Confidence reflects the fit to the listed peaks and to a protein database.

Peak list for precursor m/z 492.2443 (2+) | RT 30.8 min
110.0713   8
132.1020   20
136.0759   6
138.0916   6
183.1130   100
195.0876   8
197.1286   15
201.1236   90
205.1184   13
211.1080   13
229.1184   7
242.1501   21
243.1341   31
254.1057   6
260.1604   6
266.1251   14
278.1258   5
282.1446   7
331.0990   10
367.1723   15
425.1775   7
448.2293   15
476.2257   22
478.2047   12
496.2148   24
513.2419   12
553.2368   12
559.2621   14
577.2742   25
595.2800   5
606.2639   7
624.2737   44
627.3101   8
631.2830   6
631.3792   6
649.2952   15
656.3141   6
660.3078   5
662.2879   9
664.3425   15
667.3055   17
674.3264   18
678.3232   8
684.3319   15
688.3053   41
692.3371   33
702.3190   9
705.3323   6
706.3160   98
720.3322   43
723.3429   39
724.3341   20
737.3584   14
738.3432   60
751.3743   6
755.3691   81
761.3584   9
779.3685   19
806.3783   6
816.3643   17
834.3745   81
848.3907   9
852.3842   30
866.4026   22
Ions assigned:
132.1020  y1
260.1604  y2
627.3101  y5
684.3319  y6
755.3691  y7
229.1184  b2
595.2800  b6
852.3842  b8
242.1501  y2-H2O
243.1341  y2-NH3
667.3055  y6-NH3
737.3584  y7-H2O
738.3432  y7-NH3
211.1080  b2-H2O
282.1446  b3-H2O
476.2257  b5-H2O
577.2742  b6-H2O
706.3160  b7-H2O
834.3745  b8-H2O
201.1236  a2
195.0876  int(GH)
266.1251  int(AGH)
367.1723  int(AGHT)
425.1775  int(GHTE)
496.2148  int(HTEQ)
110.0713  H immonium
Proposed sequence: EVAGHTEQL, almost certain
PTMs: none
Formula: C41H66N12O16
Precursor error: +2.1 ppm
Share of listed intensity explained: 53%
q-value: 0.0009
Neutral mass: 982.474 Da

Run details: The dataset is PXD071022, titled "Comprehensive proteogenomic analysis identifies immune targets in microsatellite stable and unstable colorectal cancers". The material is from Homo sapiens. Sample conditions: material: primary tumor tissue (large intestine); clinical group: colorectal adenocarcinoma; extract: HLA class I peptides (W6/32 immunoprecipitation). There was no protease digestion in this experiment. Recorded on Orbitrap Ascend.